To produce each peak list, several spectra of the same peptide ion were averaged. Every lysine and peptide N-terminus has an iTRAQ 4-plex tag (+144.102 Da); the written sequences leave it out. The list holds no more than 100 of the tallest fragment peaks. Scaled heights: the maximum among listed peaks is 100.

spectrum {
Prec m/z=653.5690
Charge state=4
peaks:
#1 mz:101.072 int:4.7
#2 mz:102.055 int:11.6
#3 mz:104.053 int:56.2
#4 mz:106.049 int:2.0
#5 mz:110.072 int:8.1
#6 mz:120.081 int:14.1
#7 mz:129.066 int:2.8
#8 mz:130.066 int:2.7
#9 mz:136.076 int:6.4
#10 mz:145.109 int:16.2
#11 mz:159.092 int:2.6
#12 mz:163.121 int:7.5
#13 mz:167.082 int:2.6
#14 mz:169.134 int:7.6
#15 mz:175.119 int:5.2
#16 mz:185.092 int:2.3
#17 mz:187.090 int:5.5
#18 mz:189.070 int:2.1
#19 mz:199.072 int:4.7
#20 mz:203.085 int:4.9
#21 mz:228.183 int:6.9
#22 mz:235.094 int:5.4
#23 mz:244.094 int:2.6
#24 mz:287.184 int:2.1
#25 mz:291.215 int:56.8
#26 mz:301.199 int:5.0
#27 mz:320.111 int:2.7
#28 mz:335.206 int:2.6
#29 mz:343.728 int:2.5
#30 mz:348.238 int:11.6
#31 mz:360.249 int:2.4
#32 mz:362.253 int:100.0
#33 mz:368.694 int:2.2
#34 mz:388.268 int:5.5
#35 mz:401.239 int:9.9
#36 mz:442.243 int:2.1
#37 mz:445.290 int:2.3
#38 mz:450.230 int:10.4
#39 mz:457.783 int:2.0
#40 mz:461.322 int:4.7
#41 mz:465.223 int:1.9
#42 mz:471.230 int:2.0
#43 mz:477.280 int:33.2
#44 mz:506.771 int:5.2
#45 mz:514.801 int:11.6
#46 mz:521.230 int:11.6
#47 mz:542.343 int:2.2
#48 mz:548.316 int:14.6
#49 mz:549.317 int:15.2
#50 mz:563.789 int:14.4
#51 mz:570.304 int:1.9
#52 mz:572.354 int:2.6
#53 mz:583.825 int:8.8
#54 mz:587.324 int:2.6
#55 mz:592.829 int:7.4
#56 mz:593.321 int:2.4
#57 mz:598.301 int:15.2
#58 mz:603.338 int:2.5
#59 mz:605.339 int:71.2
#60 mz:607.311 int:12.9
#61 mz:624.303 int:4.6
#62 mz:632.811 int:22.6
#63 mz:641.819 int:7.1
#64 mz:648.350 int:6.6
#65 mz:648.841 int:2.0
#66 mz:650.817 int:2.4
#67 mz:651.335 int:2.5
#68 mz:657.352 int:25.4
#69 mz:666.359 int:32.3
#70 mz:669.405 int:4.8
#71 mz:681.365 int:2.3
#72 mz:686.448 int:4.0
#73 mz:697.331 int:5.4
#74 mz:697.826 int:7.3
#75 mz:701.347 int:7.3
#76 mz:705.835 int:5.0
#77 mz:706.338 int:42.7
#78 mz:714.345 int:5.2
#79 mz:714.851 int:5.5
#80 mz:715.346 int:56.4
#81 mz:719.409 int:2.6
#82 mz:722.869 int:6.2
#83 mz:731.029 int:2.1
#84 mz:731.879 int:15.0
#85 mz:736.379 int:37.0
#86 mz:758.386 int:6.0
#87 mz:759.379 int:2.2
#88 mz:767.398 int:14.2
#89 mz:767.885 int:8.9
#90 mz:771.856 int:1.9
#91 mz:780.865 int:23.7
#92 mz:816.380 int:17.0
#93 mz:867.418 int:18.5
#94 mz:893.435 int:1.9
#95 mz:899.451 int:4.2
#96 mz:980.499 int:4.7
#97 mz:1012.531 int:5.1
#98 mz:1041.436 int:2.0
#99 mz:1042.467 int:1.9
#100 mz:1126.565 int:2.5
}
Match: KSS[Phospho]LDLNSSEMAIMMGADAK
ID confidence: toss-up
Other candidates: KS[Phospho]SLDLNSSEMAIMMGADAK [toss-up]
Localization is not certain.
Matched peaks, assuming the first:
101.072,internal GA-CO
102.055,immonium E
104.053,immonium M
129.066,internal GA
145.109,tag ion
189.070,internal MG
203.085,internal MA
244.094,internal GAD
287.184,b3-H3PO4^2
291.215,y1
320.111,internal MMG
343.728,b4-H3PO4^2
362.253,y2
368.694,y6^2
401.239,b5-H3PO4^2
450.230,b5^2
457.783,b6-H3PO4^2
477.280,y3
506.771,b6^2
514.801,b7-H3PO4^2
548.316,y4
563.789,b7^2
587.324,y5-H2O
598.301,b8-H2O^2
605.339,y5
607.311,b8^2
641.819,b9-H2O^2
650.817,b9^2
666.359,b10-H3PO4^2
686.448,b4-H3PO4
706.338,b10-H2O^2
715.346,b10^2
731.879,b11-H3PO4^2
736.379,y6
767.398,b4-NH3
771.856,b11-H2O^2
780.865,b11^2
816.380,b12^2
867.418,y7
899.451,b5
980.499,y8
1012.531,b6
1126.565,b7

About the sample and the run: Material from Mus musculus was analysed. Spectra were acquired by HCD fragmentation.